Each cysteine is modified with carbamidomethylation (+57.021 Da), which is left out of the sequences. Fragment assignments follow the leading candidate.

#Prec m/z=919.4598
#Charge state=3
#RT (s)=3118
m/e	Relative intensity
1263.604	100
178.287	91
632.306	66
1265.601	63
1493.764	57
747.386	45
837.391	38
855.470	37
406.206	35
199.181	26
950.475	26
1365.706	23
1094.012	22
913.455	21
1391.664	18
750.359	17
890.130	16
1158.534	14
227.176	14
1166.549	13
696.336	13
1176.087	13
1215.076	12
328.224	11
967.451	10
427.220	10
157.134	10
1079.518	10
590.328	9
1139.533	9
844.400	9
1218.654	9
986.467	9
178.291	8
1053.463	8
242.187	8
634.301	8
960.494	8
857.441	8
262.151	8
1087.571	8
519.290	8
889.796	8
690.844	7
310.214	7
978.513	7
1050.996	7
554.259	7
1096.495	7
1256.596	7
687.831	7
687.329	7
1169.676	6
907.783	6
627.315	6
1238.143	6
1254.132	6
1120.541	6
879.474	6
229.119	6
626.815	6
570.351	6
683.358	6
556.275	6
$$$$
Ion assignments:
- y2 +SR, 262.151
- y4 +GS, 406.206
- y5 +L, 519.290
- y6 +A, 590.328
- y7 +C, 750.359
- y8 +S, 837.391
- y9 +L, 950.475
- y10 +E, 1079.518
- y11 +S, 1166.549
- y12 +P, 1263.604
- y12^2+, 632.306
- y13 +Q, 1391.664
- y13^2+, 696.336
- y18^2+, 986.467
- y20^2+ +SQ, 1094.012
- y21^2+ +E, 1158.534
- y22^2+ +L, 1215.076
- y23^2+ +T, 1265.601
- b2 +LI, 227.176
- b3 +T, 328.224
- b5 +LE, 570.351
- b11^2+, 626.815
- b12 +I, 1365.706
- b12^2+, 683.358
- b13 +Q, 1493.764
- b13^2+, 747.386
- b17^2+, 960.494
- b21^2+, 1176.087
- y13-H2O^2+, 687.329
- y23-H2O^2+, 1256.596
- b3-H2O, 310.214
- a2, 199.181
- parent-H2O^3+, 913.455
- internal PSEL, 427.220
- b11^2+ isotope, 627.315
- y13-H2O^2+ isotope, 687.831
Rank 1: LITLESQENHSIQPSELSCALGSSR - secure, 99%
Molecular formula: C114H190N34O43S; Precursor error: +4.7 ppm; Share of listed intensity explained: 70%; Source protein: Transcriptional repressor MprA (mprA, P0ACS1); Location: 61-85; Protein's organism: Escherichia coli; Precursor neutral mass: 2755.358 Da; Peptide ends: one end was not made by the enzyme

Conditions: The sample was sourced from Escherichia coli. Recorded for this sample: fraction: peptide SEC fraction 7. Digestion protease: trypsin. Acquisition details: instrument Orbitrap Fusion Lumos, fragmentation HCD.